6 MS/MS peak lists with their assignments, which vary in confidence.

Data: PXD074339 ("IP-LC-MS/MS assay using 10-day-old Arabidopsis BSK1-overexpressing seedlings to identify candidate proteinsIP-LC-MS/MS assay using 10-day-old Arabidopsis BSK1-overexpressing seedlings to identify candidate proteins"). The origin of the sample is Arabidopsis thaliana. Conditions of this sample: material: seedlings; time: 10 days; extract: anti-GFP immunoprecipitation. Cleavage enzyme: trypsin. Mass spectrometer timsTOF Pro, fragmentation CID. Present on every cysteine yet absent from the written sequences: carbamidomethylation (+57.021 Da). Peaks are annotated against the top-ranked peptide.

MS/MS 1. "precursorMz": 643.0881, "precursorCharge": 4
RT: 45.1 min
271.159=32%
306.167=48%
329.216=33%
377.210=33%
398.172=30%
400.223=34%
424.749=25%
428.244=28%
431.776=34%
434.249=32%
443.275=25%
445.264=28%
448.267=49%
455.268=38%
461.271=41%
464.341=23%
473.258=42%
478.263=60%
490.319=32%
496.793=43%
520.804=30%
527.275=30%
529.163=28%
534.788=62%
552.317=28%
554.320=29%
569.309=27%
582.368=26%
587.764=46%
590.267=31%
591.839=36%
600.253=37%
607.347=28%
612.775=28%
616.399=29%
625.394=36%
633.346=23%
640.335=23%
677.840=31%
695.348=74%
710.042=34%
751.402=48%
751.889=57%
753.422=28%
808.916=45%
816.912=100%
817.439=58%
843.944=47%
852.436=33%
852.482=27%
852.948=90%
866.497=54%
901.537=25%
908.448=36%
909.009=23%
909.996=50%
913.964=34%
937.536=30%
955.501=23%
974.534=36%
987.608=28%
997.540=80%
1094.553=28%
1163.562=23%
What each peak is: 377.210 b7++ | 400.223 y7-H2O++ | 424.749 b8-H2O++ | 478.263 y8-H2O++ | 534.788 b10++ | 710.042 b19+++ | 751.402 y13++ | 753.422 b7+ | 816.912 y14++ | 817.439 y7+ | 852.436 y15++ | 866.497 b8+ | 937.536 b9+
Putative IDs:
1. ATAHKLMIAMLNGDERFVEPTPK (0.60)

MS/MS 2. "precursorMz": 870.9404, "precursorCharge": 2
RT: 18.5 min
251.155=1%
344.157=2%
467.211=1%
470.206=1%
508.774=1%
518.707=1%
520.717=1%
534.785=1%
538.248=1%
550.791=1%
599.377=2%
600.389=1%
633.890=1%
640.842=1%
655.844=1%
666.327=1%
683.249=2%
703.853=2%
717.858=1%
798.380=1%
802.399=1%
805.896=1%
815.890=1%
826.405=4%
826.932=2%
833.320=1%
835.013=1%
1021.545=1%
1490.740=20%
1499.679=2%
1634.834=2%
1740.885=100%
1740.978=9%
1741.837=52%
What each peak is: 251.155 b2+ | 805.896 y14-NH3++ | 1021.545 y9+ | 1490.740 y13+
Putative IDs:
1. LHPDQEGFSKQEAVR (0.60)

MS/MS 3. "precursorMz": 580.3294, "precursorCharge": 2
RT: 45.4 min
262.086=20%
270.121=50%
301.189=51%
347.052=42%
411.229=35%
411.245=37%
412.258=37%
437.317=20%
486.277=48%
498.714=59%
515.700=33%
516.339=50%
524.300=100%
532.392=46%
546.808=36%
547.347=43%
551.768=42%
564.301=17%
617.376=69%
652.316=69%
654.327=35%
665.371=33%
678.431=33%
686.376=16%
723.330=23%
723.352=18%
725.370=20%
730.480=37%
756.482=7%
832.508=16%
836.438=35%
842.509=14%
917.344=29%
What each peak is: 437.317 b4+ | 652.316 y5+ | 723.352 y6+ | 836.438 y7+
Putative IDs:
1. IPLIAFSQDR (0.90)
Mods: none
Elemental formula: C53H86N14O15

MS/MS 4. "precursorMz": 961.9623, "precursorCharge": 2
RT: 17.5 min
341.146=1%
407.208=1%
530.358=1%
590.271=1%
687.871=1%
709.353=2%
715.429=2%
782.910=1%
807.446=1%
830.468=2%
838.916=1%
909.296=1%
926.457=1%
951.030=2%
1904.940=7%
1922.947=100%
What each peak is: 341.146 b4-H2O+ | 709.353 y12++ | 715.429 y6+ | 926.457 y16++
Putative IDs:
1. ATGEFTKDENDANKLNR (0.60)

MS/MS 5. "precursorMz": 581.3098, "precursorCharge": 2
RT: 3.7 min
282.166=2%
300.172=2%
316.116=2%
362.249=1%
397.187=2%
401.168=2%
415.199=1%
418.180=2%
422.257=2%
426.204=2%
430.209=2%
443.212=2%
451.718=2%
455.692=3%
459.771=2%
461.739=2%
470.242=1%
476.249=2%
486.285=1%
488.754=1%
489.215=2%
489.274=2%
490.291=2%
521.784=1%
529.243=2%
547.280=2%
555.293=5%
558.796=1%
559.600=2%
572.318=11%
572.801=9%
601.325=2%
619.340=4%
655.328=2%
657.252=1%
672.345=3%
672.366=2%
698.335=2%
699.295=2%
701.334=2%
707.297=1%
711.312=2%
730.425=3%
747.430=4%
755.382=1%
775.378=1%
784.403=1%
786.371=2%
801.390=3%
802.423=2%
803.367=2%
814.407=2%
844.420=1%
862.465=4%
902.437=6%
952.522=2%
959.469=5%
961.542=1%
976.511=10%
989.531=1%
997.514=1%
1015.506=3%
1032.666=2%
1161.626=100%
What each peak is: 300.172 b3+ | 397.187 b4-H2O+ | 415.199 b4+ | 443.212 b8-NH3++ | 451.718 b8++ | 488.754 y8++ | 490.291 y4+ | 572.318 p-H2O++ | 572.801 p-NH3++ | 601.325 y5-H2O+ | 619.340 y5+ | 672.345 b6+ | 747.430 y6+ | 801.390 b7+ | 862.465 y7+ | 902.437 b8+ | 959.469 y8-NH3+ | 976.511 y8+ | 997.514 b9-H2O+ | 1015.506 b9+ | 1161.626 p+
Putative IDs:
1. GKNDKEETLK (0.99)
Mods: none
Elemental formula: C48H84N14O19

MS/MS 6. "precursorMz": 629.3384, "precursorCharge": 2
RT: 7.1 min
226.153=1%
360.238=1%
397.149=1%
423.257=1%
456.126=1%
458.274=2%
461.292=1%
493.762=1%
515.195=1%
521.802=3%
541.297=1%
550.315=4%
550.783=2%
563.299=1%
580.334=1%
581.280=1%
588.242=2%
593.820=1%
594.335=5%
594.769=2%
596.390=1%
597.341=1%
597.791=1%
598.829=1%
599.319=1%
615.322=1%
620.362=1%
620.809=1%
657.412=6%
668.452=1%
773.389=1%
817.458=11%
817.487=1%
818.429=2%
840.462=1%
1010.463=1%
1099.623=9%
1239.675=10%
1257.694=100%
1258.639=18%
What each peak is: 360.238 y3+ | 461.292 y4+ | 521.802 y9++ | 541.297 y10-H2O++ | 550.315 y10++ | 593.820 y11++ | 657.412 y6+ | 817.458 y7+ | 1099.623 y10+ | 1257.694 p+
Putative IDs:
1. ASGPKCPVTGKR (0.90)
Mods: only the fixed ones
Elemental formula: C52H92N18O16S